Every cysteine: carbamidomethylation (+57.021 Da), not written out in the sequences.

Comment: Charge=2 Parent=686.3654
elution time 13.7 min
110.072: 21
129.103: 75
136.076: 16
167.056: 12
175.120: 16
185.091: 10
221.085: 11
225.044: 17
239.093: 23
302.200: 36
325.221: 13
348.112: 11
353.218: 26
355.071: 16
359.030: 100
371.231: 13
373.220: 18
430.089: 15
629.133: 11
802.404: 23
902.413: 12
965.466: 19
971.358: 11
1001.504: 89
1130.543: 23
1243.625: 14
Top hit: KLEPSGSSNVPTR
Confidence: good
PTMs: none
Molecular formula: C57H98N18O21
Monoisotopic mass: 1370.7154 Da
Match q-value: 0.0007
Protein match: peptidylprolyl isomerase (PHATRDRAFT_42981, B7FQ81)
Position in protein: 392-404
Annotated peaks: 1001.504: y10 | 353.218: b3-H2O | 1130.543: y11 | 373.220: y3 | 175.120: y1 | 1243.625: y12 | 371.231: b3

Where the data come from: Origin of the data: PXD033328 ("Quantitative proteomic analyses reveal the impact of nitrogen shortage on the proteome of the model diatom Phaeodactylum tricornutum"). Sample source (organism): Phaeodactylum tricornutum. Enzyme: trypsin. Instrument: Q Exactive HF; fragmentation: HCD.